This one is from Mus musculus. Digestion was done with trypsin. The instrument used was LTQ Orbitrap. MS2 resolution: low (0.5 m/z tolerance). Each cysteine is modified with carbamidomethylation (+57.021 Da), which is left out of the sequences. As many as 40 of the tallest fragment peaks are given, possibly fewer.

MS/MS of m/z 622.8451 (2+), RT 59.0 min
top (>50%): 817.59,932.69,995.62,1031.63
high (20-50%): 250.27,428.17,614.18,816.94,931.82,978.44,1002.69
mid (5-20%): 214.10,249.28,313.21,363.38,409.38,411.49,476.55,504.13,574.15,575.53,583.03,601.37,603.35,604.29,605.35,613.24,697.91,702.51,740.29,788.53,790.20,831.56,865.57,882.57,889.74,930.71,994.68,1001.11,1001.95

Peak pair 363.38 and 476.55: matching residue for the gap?
The observed gap, 113.17, agrees with the residue mass of leucine or isoleucine (L/I), 113.08.

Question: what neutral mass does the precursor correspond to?
Neutral mass = 2 × (m/z − 1.00728) = 1243.676 Da.

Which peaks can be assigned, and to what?
b2	214.10
y2	250.27
b3	313.21
y3	363.38
y7^2	409.38
b4	428.17
y4	476.55
parent-H2O^2	614.18
y6-H2O	702.51
y7	817.59
b8-NH3	865.57
b8	882.57
y8	932.69
b9-NH3	978.44
b9	995.62
y9	1031.63

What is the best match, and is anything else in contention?
1) VNVDPEDLIPK(+6), 0.99

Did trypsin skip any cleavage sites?
No site was missed.